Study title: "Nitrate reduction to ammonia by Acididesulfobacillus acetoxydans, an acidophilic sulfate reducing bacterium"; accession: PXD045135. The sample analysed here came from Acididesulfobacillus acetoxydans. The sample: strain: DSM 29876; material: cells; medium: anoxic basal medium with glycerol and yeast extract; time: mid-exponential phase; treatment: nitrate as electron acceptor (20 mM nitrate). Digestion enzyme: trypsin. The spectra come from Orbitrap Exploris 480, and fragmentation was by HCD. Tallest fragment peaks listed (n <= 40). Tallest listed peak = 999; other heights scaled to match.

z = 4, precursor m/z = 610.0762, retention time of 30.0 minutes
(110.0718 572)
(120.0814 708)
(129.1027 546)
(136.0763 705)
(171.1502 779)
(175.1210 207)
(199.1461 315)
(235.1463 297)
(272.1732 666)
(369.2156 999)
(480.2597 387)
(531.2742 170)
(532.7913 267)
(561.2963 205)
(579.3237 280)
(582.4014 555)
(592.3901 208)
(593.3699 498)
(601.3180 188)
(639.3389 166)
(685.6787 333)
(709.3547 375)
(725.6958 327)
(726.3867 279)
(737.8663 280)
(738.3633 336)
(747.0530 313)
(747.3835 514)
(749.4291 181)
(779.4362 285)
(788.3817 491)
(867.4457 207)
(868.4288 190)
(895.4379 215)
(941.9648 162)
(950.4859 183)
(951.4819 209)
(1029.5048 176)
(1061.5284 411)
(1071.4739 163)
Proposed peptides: {"VVLAHQTLTGGDAIGHDILGMYR": "confident, 99%"}
Elemental formula: C107H173N31O32S
Theoretical neutral mass: 2436.2584 Da
Share of listed intensity explained: 48%
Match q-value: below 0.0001
Taxon: Acididesulfobacillus acetoxydans
Precursor neutral mass: 2436.276 Da
Residues whose order the peaks leave open: L3-A4, H5-T7, G11-I14, G15-H16, D17-I18, L19-Y22
Assigned peaks: 171.1502 a2 | 136.0763 imm Y | 110.0718 imm H | 747.3835 y21+++ isotope | 788.3817 y15++ | 1061.5284 y9 | 480.2597 internal HQTL | 709.3547 y13++ | 738.3633 y14++ isotope | 685.6787 y19+++ | 199.1461 b2 | 747.0530 y21+++ | 737.8663 y14++ | 175.1210 y1 | 867.4457 y7 | 950.4859 y18-H2O++ | 749.4291 b7 | 531.2742 y9++ | 639.3389 y5